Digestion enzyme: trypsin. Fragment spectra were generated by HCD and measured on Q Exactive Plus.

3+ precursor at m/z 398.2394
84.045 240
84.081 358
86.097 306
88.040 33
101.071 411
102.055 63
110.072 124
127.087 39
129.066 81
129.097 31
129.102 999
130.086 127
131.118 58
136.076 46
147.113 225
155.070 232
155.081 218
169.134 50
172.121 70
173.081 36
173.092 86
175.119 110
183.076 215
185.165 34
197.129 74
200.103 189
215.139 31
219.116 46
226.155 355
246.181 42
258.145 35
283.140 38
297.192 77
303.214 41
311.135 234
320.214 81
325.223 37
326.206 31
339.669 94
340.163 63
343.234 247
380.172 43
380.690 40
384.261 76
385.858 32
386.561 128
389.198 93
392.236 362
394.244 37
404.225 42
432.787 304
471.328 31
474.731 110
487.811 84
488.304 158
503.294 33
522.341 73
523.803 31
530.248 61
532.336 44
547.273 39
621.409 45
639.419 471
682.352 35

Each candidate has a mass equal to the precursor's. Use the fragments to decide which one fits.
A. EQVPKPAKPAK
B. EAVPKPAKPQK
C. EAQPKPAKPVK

Final answer: C, EAQPKPAKPVK.

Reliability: confident, 99%
Matched peaks:
| m/z | ion |
|---|---|
| 84.045 | Imm-E-18 |
| 84.081 | Imm-K-17 |
| 101.071 | Imm-Q |
| 102.055 | a1 |
| 129.102 | y1-18 |
| 130.086 | y1-17 |
| 147.113 | y1 |
| 172.121 | y3(2+) |
| 173.092 | a2 |
| 183.076 | b2-18 |
| 246.181 | y2 |
| 297.192 | internal-KPA |
| 311.135 | b3-18 |
| 320.214 | y6(2+) |
| 325.223 | y3-18 |
| 326.206 | y3-17 |
| 343.234 | y3 |
| 384.261 | y7(2+) |
| 392.236 | parent-18(3+) |
| 394.244 | internal-PKPA |
| 432.787 | y8(2+) |
| 471.328 | y4 |
| 488.304 | y9-17(2+) |
| 522.341 | internal-PKPAK |
| 523.803 | b10(2+) |
| 532.336 | y10(2+) |
| 639.419 | y6 |